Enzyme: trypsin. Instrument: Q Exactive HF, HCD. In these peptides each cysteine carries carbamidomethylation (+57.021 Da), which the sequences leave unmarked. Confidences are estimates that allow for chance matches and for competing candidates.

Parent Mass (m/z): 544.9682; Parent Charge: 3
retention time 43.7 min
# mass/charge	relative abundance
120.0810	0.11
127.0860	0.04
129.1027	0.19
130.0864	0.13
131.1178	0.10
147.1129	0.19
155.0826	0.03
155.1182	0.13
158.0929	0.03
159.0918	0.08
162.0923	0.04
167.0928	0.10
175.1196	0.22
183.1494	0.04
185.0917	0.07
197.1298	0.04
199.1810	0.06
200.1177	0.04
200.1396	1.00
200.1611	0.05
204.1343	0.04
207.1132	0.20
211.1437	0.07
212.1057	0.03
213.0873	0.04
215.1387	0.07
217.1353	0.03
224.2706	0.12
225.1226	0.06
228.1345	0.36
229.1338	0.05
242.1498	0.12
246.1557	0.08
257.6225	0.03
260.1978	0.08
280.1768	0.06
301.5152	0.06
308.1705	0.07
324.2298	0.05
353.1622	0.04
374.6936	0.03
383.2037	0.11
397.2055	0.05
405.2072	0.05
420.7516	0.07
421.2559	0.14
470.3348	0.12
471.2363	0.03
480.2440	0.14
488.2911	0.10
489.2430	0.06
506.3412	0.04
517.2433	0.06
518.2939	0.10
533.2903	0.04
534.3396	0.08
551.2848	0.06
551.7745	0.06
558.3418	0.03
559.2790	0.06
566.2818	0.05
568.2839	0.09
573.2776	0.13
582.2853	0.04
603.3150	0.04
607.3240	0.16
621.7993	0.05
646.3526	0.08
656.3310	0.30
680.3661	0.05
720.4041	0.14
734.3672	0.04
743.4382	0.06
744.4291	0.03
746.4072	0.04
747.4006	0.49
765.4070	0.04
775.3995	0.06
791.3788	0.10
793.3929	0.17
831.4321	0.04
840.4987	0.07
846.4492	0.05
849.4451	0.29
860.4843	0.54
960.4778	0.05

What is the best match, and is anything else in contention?
1. ADRVVDHPSWPLLK, confident

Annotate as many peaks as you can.
129.1027 = y1-18, 130.0864 = y1-17, 147.1129 = y1, 159.0918 = imm(W), 260.1978 = y2, 324.2298 = PLL internal, 397.2055 = b7^2+, 420.7516 = y7^2+, 470.3348 = y4, 480.2440 = b9-18^2+, 489.2430 = b9^2+, 573.2776 = b10-18^2+, 582.2853 = b10^2+, 621.7993 = b11-18^2+, 656.3310 = b6, 743.4382 = y6, 793.3929 = b7, 840.4987 = y7
Probably mixed in: LQELGEFVR, charge 2, m/z 545.80; its peaks: 175.1196 = y1, 242.1498 = b2, 421.2559 = y3, 607.3240 = y5, 720.4041 = y6, 849.4451 = y7